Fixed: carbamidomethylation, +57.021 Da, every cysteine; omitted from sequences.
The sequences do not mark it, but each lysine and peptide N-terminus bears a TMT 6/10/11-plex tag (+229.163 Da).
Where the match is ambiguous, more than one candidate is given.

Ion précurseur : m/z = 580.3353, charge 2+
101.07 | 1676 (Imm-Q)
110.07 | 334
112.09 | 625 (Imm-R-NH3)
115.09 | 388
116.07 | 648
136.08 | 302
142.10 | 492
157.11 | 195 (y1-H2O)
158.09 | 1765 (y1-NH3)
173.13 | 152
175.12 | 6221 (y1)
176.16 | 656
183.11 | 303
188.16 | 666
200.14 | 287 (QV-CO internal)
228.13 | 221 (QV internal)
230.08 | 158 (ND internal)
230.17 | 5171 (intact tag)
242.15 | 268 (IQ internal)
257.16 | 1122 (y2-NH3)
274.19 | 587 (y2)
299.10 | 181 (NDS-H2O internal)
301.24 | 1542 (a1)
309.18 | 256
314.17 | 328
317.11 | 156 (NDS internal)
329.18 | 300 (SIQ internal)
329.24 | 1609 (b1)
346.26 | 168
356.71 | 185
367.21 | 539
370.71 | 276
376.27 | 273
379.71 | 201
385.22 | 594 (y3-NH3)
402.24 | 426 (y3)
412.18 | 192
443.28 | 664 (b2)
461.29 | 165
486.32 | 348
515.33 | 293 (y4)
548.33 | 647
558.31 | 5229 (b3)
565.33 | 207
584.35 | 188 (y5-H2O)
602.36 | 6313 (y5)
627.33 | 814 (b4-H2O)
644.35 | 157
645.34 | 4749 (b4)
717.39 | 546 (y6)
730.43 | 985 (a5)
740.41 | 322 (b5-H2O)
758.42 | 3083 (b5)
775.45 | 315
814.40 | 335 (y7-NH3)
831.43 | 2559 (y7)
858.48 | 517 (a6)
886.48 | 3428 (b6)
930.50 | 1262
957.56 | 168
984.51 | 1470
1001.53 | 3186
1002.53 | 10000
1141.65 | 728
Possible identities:
- VNDSIQVR (99%)
Formula: C46[13C]4H87N14[15N]O16; Matched intensity: 68%; Backbone bonds with an ion: 7 of 7; Neutral mass: 1158.656 Da; Residues whose order the peaks leave open: none

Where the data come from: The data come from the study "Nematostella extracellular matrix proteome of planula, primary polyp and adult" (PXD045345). Biological source: Nematostella vectensis. Experimental condition: material: decellularized mesoglea (extracellular matrix). Cleavage enzyme: trypsin. MS instrument: Q Exactive.